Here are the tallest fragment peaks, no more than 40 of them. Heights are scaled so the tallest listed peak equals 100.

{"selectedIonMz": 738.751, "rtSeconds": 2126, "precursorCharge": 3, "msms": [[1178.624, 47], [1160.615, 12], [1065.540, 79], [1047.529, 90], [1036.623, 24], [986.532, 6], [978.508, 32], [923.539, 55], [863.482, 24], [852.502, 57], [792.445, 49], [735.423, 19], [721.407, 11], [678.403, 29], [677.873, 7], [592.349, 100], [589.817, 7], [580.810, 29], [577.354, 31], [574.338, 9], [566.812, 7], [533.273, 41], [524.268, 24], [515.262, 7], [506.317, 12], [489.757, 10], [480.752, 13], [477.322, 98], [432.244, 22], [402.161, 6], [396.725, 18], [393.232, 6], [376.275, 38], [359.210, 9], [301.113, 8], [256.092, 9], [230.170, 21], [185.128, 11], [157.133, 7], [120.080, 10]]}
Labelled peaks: 592.349 = y3 | 477.322 = y2 | 1047.529 = b9-H2O | 1065.540 = b9 | 852.502 = y5 | 923.539 = y6 | 792.445 = b6 | 1178.624 = b10 | 376.275 = y1 | 978.508 = b8 | 577.354 = b3 | 678.403 = b4 | 863.482 = b7 | 1036.623 = y7 | 230.170 = tag ion | 735.423 = b5 | 506.317 = b2 | 1160.615 = b10-H2O | 185.128 = LA internal | 721.407 = y4-H2O | 120.080 = imm(F) | 574.338 = y3-H2O | 301.113 = GGAD internal | 157.133 = LA-CO internal | 393.232 = b1
Best hit: [TMT6plex]-YLATGGADSIIALFDTK[TMT6plex] (99%)
Calculated monoisotopic mass: 2213.2349 Da | Measured neutral mass: 2213.231 Da | Order not fixed by the main ion series: L13-F14

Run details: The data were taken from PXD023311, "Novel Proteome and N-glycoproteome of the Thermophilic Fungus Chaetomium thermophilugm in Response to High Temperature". The sample was taken from Thermochaetoides thermophila. Conditions of this sample: strain: CGMCC 3.17990; material: mycelium; medium: CCM medium; time: 3 days growth; temperature: 30, 50 and 55 °C mixed in one TMT set; fraction: 15. Digested with trypsin. The measurements used Q Exactive Plus as the mass spectrometer and HCD for fragmentation.